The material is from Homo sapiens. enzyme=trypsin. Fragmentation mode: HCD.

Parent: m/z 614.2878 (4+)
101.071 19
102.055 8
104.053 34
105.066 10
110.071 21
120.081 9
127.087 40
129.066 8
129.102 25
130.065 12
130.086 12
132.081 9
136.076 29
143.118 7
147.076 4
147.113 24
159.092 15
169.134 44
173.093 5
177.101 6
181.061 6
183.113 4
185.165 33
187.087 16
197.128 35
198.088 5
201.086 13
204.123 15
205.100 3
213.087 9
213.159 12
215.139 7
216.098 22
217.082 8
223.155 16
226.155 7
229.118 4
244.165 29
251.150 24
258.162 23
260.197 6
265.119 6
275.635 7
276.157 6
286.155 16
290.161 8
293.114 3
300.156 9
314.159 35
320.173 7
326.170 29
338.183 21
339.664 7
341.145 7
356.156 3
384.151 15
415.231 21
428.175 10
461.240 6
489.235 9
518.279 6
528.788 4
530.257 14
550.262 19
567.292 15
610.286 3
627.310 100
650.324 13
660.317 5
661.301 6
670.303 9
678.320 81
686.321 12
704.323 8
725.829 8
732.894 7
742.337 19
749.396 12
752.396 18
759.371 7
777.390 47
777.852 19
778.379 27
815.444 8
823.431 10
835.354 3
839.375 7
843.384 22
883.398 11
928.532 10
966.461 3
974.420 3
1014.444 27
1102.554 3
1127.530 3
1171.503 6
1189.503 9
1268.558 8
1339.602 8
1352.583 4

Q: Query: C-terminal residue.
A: Lysine, i.e. K.

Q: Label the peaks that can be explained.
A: 101.071 is immonium Q, 102.055 is immonium E, 104.053 is immonium M, 110.071 is immonium H, 129.102 is y1-H2O, 130.086 is y1-NH3, 136.076 is immonium Y, 147.113 is y1, 169.134 is internal VP-CO, 197.128 is internal VP, 198.088 is internal GGT-H2O, 213.087 is internal PD, 216.098 is internal GGT, 217.082 is internal TD, 223.155 is a2, 226.155 is y2-H2O, 229.118 is internal VE, 244.165 is y2, 251.150 is b2, 265.119 is internal EY-CO, 275.635 is b5(2+), 293.114 is internal EY, 314.159 is y6(2+), 320.173 is b3-H2O, 326.170 is internal PVE, 338.183 is b3, 339.664 is b6(2+), 341.145 is internal PDQ, 384.151 is internal PDGN, 415.231 is y4, 428.175 is internal SPDQ, 489.235 is internal PVEY, 530.257 is y5, 550.262 is b5, 610.286 is y6-NH3, 627.310 is y6, 650.324 is a6, 660.317 is b6-H2O, 661.301 is b6-NH3, 678.320 is b6, 742.337 is y7, 749.396 is a7, 759.371 is b7-H2O, 777.390 is b7, 839.375 is y16(2+), 843.384 is y8, 974.420 is y9, 1102.554 is b10, 1171.503 is y12-H2O, 1352.583 is y13

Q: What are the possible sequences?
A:
#1 HISPDQVPVEYGGTMTDPDGNPK [firm]

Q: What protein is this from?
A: SEC14-like protein 2 (SEC14L2, O76054), residues 231 to 253.